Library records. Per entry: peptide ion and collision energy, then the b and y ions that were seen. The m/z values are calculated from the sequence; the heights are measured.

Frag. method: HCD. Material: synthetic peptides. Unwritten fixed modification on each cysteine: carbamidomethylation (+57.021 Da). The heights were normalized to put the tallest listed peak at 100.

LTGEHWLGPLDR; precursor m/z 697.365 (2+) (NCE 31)
MZ = 175.119; ab = 33; ann = y1
MZ = 215.139; ab = 8; ann = b2
MZ = 290.146; ab = 4; ann = y2
MZ = 401.203; ab = 4; ann = b4
MZ = 497.267; ab = 44; ann = y8++
MZ = 500.283; ab = 17; ann = y4
MZ = 538.262; ab = 29; ann = b5
MZ = 557.304; ab = 98; ann = y5
MZ = 590.299; ab = 27; ann = y10++
MZ = 640.823; ab = 46; ann = y11++
MZ = 670.388; ab = 92; ann = y6
MZ = 724.341; ab = 35; ann = b6
MZ = 837.425; ab = 21; ann = b7
MZ = 856.468; ab = 100; ann = y7
MZ = 894.447; ab = 6; ann = b8
MZ = 993.526; ab = 29; ann = y8
MZ = 1122.569; ab = 4; ann = y9
MZ = 1179.591; ab = 17; ann = y10
MZ = 1219.611; ab = 4; ann = b11

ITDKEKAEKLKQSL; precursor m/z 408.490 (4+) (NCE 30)
MZ = 132.102; ab = 10; ann = y1
MZ = 215.139; ab = 4; ann = b2
MZ = 219.134; ab = 13; ann = y2
MZ = 330.166; ab = 2; ann = b3
MZ = 347.193; ab = 3; ann = y3
MZ = 358.737; ab = 2; ann = y6++
MZ = 423.258; ab = 2; ann = y7++
MZ = 428.922; ab = 5; ann = b11+++
MZ = 434.598; ab = 7; ann = y11+++
MZ = 458.777; ab = 2; ann = y8++
MZ = 472.940; ab = 18; ann = y12+++
MZ = 475.287; ab = 6; ann = y4
MZ = 500.619; ab = 29; ann = b13+++
MZ = 506.623; ab = 100; ann = y13+++
MZ = 522.290; ab = 4; ann = b9++
MZ = 522.824; ab = 5; ann = y9++
MZ = 578.832; ab = 3; ann = b10++
MZ = 587.346; ab = 8; ann = y10++
MZ = 588.372; ab = 8; ann = y5
MZ = 642.880; ab = 3; ann = b11++
MZ = 651.393; ab = 17; ann = y11++
MZ = 708.906; ab = 8; ann = y12++
MZ = 716.466; ab = 4; ann = y6
MZ = 845.509; ab = 2; ann = y7
MZ = 916.546; ab = 1; ann = y8

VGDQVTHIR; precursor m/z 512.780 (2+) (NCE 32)
MZ = 157.097; ab = 13; ann = b2
MZ = 175.119; ab = 22; ann = y1
MZ = 263.658; ab = 1; ann = y4++
MZ = 272.124; ab = 14; ann = b3
MZ = 288.203; ab = 18; ann = y2
MZ = 313.193; ab = 2; ann = y5++
MZ = 377.222; ab = 13; ann = y6++
MZ = 400.183; ab = 23; ann = b4
MZ = 425.262; ab = 29; ann = y3
MZ = 425.725; ab = 2; ann = b8++
MZ = 434.735; ab = 33; ann = y7++
MZ = 463.246; ab = 76; ann = y8++
MZ = 499.251; ab = 5; ann = b5
MZ = 526.310; ab = 100; ann = y4
MZ = 600.299; ab = 1; ann = b6
MZ = 625.378; ab = 55; ann = y5
MZ = 737.358; ab = 5; ann = b7
MZ = 753.437; ab = 22; ann = y6
MZ = 850.442; ab = 4; ann = b8
MZ = 868.464; ab = 19; ann = y7
MZ = 925.485; ab = 40; ann = y8

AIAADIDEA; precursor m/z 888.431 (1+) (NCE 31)
MZ = 185.128; ab = 53; ann = b2
MZ = 219.098; ab = 2; ann = y2
MZ = 256.166; ab = 100; ann = b3
MZ = 327.203; ab = 46; ann = b4
MZ = 334.124; ab = 6; ann = y3
MZ = 442.230; ab = 77; ann = b5
MZ = 447.209; ab = 3; ann = y4
MZ = 555.314; ab = 10; ann = b6
MZ = 562.235; ab = 2; ann = y5
MZ = 633.273; ab = 2; ann = y6
MZ = 670.341; ab = 5; ann = b7

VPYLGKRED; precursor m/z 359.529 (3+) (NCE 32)
MZ = 197.128; ab = 2; ann = b2
MZ = 302.656; ab = 3; ann = y5++
MZ = 359.198; ab = 13; ann = y6++
MZ = 419.188; ab = 9; ann = y3
MZ = 440.730; ab = 14; ann = y7++
MZ = 489.256; ab = 14; ann = y8++
MZ = 547.283; ab = 7; ann = y4
MZ = 604.305; ab = 100; ann = y5
MZ = 717.389; ab = 96; ann = y6
MZ = 880.452; ab = 65; ann = y7

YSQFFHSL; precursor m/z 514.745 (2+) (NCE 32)
MZ = 110.071; ab = 58; ann = imm(H)
MZ = 132.102; ab = 41; ann = y1
MZ = 219.134; ab = 17; ann = y2
MZ = 251.103; ab = 28; ann = b2
MZ = 356.193; ab = 100; ann = y3
MZ = 433.214; ab = 5; ann = y7++
MZ = 503.261; ab = 35; ann = y4
MZ = 650.330; ab = 45; ann = y5
MZ = 778.388; ab = 25; ann = y6
MZ = 865.420; ab = 81; ann = y7

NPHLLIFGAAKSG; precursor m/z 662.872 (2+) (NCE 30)
MZ = 163.071; ab = 5; ann = y2
MZ = 212.103; ab = 3; ann = b2
MZ = 291.166; ab = 21; ann = y3
MZ = 349.162; ab = 12; ann = b3
MZ = 362.203; ab = 7; ann = y4
MZ = 433.241; ab = 3; ann = y5
MZ = 446.756; ab = 2; ann = b8++
MZ = 462.246; ab = 9; ann = b4
MZ = 482.274; ab = 3; ann = b9++
MZ = 490.262; ab = 9; ann = y6
MZ = 557.324; ab = 100; ann = y11++
MZ = 575.330; ab = 8; ann = b5
MZ = 581.840; ab = 2; ann = b11++
MZ = 605.851; ab = 11; ann = y12++
MZ = 625.356; ab = 4; ann = b12++
MZ = 637.330; ab = 14; ann = y7
MZ = 688.414; ab = 7; ann = b6
MZ = 750.414; ab = 10; ann = y8
MZ = 835.482; ab = 4; ann = b7
MZ = 863.499; ab = 30; ann = y9
MZ = 892.504; ab = 6; ann = b8
MZ = 963.541; ab = 10; ann = b9
MZ = 976.583; ab = 18; ann = y10
MZ = 1034.578; ab = 12; ann = b10
MZ = 1113.641; ab = 8; ann = y11

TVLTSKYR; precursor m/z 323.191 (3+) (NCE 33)
MZ = 175.119; ab = 72; ann = y1
MZ = 201.123; ab = 9; ann = b2
MZ = 277.158; ab = 12; ann = y4++
MZ = 327.682; ab = 20; ann = y5++
MZ = 338.182; ab = 38; ann = y2
MZ = 384.224; ab = 7; ann = y6++
MZ = 466.277; ab = 30; ann = y3
MZ = 553.309; ab = 100; ann = y4
MZ = 654.357; ab = 99; ann = y5
MZ = 767.441; ab = 11; ann = y6

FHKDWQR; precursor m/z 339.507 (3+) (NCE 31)
MZ = 175.119; ab = 77; ann = y1
MZ = 207.118; ab = 2; ann = b3++
MZ = 264.632; ab = 3; ann = b4++
MZ = 285.135; ab = 30; ann = b2
MZ = 303.178; ab = 46; ann = y2
MZ = 366.693; ab = 20; ann = y5++
MZ = 435.222; ab = 100; ann = y6++
MZ = 489.257; ab = 69; ann = y3
MZ = 604.284; ab = 88; ann = y4
MZ = 732.379; ab = 66; ann = y5

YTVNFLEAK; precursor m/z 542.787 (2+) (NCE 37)
MZ = 147.113; ab = 38; ann = y1
MZ = 218.150; ab = 100; ann = y2
MZ = 265.118; ab = 70; ann = b2
MZ = 347.193; ab = 70; ann = y3
MZ = 460.277; ab = 62; ann = y4
MZ = 607.345; ab = 43; ann = y5
MZ = 721.388; ab = 67; ann = y6
MZ = 820.456; ab = 52; ann = y7
MZ = 921.504; ab = 27; ann = y8

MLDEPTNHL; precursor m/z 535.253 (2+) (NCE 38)
MZ = 132.102; ab = 2; ann = y1
MZ = 245.132; ab = 31; ann = b2
MZ = 269.161; ab = 90; ann = y2
MZ = 291.156; ab = 5; ann = y5++
MZ = 360.159; ab = 32; ann = b3
MZ = 383.204; ab = 33; ann = y3
MZ = 484.251; ab = 17; ann = y4
MZ = 489.201; ab = 1; ann = b4
MZ = 581.304; ab = 100; ann = y5
MZ = 710.347; ab = 11; ann = y6
MZ = 825.374; ab = 30; ann = y7
MZ = 938.458; ab = 8; ann = y8

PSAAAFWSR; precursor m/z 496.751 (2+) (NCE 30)
MZ = 175.119; ab = 9; ann = y1
MZ = 185.092; ab = 25; ann = b2
MZ = 256.129; ab = 19; ann = b3
MZ = 262.151; ab = 4; ann = y2
MZ = 327.166; ab = 11; ann = b4
MZ = 398.203; ab = 4; ann = b5
MZ = 448.230; ab = 10; ann = y3
MZ = 545.272; ab = 2; ann = b6
MZ = 595.299; ab = 22; ann = y4
MZ = 666.336; ab = 36; ann = y5
MZ = 737.373; ab = 38; ann = y6
MZ = 808.410; ab = 63; ann = y7
MZ = 895.442; ab = 100; ann = y8